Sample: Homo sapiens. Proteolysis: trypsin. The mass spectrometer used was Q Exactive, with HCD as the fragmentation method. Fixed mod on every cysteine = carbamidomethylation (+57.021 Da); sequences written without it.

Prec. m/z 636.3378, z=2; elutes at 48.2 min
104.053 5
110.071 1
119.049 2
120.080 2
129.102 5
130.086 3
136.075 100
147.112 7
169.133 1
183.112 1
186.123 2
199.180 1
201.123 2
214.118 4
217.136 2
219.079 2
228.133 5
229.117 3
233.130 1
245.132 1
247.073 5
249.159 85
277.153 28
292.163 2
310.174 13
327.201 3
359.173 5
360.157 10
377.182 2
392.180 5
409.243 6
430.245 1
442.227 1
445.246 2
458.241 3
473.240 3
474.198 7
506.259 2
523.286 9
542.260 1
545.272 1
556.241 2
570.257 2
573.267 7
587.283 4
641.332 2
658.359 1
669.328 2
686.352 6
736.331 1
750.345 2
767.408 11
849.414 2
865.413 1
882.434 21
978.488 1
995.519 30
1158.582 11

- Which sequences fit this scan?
  IYLDMLNVYK (prob. 0.99)

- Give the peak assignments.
  imm Y at 136.075, a2+ at 249.159, y8+ at 995.519, b2+ at 277.153, y7+ at 882.434, y2+ at 310.174, y9+ at 1158.582, y6+ at 767.408, int(LDM) at 360.157, y4+ at 523.286, int(DMLN) at 474.198, y1+ at 147.112, y3+ at 409.243, int(DM) at 247.073, int(LN) at 228.133, imm M at 104.053, int(YLD) at 392.180, y1-H2O+ at 129.102, int(MLN) at 359.173, int(NV) at 214.118, y1-NH3+ at 130.086, int(LD) at 229.117, int(LNV) at 327.201, int(LDML) at 473.240, int(MLNV) at 458.241, int(NV-CO) at 186.123, y4-NH3+ at 506.259, y2-H2O+ at 292.163, int(LD-CO) at 201.123, int(DM-CO) at 219.079, int(ML-CO) at 217.136, int(NVY) at 377.182, int(ML) at 245.132, y8-NH3+ at 978.488, y7-NH3+ at 865.413

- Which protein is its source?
  Exportin-1 (XPO1, O14980), residues 713 to 722.

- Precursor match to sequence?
  The computed m/z is 636.3388; the error is therefore -1.6 ppm.

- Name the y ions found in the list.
  y1, y2, y3, y4, y6, y7, y8 and y9.